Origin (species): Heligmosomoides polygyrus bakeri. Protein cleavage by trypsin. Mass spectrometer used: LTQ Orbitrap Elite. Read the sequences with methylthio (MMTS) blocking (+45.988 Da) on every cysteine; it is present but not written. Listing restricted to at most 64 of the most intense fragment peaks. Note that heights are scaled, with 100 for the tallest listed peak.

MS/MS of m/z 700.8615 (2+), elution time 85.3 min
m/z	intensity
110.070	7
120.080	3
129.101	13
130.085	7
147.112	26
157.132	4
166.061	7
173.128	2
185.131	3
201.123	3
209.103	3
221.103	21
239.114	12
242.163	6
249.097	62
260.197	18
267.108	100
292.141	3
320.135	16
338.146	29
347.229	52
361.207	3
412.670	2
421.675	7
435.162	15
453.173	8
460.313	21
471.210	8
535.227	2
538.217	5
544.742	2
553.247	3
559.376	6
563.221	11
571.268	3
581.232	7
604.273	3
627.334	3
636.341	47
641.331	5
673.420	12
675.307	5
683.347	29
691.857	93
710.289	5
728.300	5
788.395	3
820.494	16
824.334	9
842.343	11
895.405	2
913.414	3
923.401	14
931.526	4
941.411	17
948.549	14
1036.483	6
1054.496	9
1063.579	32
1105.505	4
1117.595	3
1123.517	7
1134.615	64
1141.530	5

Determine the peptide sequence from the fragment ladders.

For precursor m/z 700.8615 and charge 2+: neutral mass 1399.708 Da.

y ladder, read from the C-terminal end, beginning with water plus a proton (19.018):
y1 147.112: +128.094 = K
y2 260.197: +113.085 = L/I
y3 347.229: +87.032 = S
y4 460.313: +113.084 = L/I
y5 559.376: +99.063 = V
y6 673.420: +114.044 = N
y7 820.494: +147.074 = F
y8 948.549: +128.055 = Q
y9 1063.579: +115.030 = D
y10 1134.615: +71.036 = A
Taking the last y ion from MH+ leaves 266.10 = possibly E + H (order not shown)

From a start of one proton (1.007), the b ions read from the N-terminal end:
b2 267.108: +266.101 = possibly E + H (order not shown)
b3 338.146: +71.038 = A
b4 453.173: +115.027 = D
b5 581.232: +128.059 = Q
b6 728.300: +147.068 = F
b7 842.343: +114.043 = N
b8 941.411: +99.068 = V
b9 1054.496: +113.085 = L/I
b10 1141.530: +87.034 = S
Whole peptide (MH+, less water) minus the last b ion: 241.18 = possibly K + L/I (order not shown)

Partial sequence: [gap 266.101]ADQFNVLSLK. Each L may be isoleucine.

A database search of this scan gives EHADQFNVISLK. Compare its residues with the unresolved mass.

EH weighs 266.102, for the gap of 266.101.
The peptide's calculated mass is 1399.710 Da.

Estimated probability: 99%
Peak assignments:
mz,ion
147.112,y1+
260.197,y2+
347.229,y3+
460.313,y4+
559.376,y5+
673.420,y6+
820.494,y7+
948.549,y8+
1063.579,y9+
1134.615,y10+
636.341,y11++
267.108,b2+
338.146,b3+
453.173,b4+
581.232,b5+
728.300,b6+
842.343,b7+
421.675,b7++
941.411,b8+
471.210,b8++
1054.496,b9+
1141.530,b10+
571.268,b10++
129.101,y1-H2O+
130.085,y1-NH3+
931.526,y8-NH3+
1117.595,y10-NH3+
627.334,y11-H2O++
249.097,b2-H2O+
320.135,b3-H2O+
435.162,b4-H2O+
563.221,b5-H2O+
710.289,b6-H2O+
824.334,b7-H2O+
412.670,b7-H2O++
923.401,b8-H2O+
1036.483,b9-H2O+
1123.517,b10-H2O+
239.114,a2+
913.414,a8+
691.857,prec-H2O++
173.128,int IS-CO
201.123,int IS
209.103,int HA
110.070,imm(H)
120.080,imm(F)